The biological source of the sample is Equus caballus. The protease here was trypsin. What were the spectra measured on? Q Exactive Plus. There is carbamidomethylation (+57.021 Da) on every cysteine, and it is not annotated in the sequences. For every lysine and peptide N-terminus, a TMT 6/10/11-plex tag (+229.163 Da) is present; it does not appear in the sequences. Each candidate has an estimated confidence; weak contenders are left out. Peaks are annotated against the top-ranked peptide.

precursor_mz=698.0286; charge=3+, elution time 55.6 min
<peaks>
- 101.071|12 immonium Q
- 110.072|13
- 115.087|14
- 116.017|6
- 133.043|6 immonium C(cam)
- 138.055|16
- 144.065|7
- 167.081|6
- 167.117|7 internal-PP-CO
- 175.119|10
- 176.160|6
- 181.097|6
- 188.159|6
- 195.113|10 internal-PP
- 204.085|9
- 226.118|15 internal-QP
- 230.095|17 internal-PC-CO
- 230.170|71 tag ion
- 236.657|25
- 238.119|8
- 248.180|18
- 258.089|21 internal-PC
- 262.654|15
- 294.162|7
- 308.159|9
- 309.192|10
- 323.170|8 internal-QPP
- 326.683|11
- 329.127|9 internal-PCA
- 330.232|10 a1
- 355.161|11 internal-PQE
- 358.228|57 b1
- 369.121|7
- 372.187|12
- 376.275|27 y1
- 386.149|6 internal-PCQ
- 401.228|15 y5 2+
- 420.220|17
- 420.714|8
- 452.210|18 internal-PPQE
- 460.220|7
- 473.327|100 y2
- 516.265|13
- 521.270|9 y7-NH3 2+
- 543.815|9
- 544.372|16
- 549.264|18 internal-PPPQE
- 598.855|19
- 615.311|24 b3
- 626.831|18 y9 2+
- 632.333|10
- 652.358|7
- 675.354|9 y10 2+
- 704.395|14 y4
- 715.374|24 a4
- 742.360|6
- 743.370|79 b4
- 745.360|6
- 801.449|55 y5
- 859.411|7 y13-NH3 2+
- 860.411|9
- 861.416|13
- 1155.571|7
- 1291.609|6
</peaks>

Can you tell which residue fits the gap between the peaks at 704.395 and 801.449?
That is a gap of 97.054, so it matches proline (P) (residue mass 97.053).

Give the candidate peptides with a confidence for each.
QPCQPPPQEPCAPK (confident)

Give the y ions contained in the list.
y1, y2, y4, y5, y9 and y10.

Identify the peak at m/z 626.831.
Identity of m/z 626.831: y9 2+ - the last 9 residues (PPQEPCAPK), charge 2+.

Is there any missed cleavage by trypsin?
There are none.